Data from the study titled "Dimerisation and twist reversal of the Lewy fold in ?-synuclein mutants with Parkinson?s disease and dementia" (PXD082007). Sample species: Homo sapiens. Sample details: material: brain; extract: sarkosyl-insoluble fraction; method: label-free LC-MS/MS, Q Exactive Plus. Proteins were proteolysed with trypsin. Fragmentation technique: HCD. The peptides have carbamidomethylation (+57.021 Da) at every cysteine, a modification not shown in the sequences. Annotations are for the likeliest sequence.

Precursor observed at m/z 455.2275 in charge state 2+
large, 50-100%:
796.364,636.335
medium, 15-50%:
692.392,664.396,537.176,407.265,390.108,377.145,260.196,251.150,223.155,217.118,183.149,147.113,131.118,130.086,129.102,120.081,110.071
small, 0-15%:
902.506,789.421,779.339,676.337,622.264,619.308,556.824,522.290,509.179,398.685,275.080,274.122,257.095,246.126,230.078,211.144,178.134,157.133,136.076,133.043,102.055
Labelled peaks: [(120.08, "imm(F)"), (129.10, "y1-H2O"), (130.09, "y1-NH3"), (133.04, "imm(C(cam))"), (147.11, "y1"), (230.08, "int ND"), (246.13, "a2"), (260.20, "y2"), (274.12, "b2"), (275.08, "int CN"), (377.15, "int NDF"), (390.11, "int CND"), (398.69, "y6++"), (407.27, "y3"), (522.29, "y4"), (537.18, "int CNDF"), (619.31, "y5-NH3"), (636.34, "y5"), (779.34, "y6-NH3"), (796.36, "y6")]
Proposed peptide: LCNDFLK (confidence 0.99)
Modified residues: only the fixed ones; Calculated monoisotopic mass: 908.4426 Da; Bond coverage: 6 of 6; From protein: Uncharacterized protein KIAA0513 (KIAA0513, O60268); Protein positions: 379-385; Order not fixed by the main ion series: none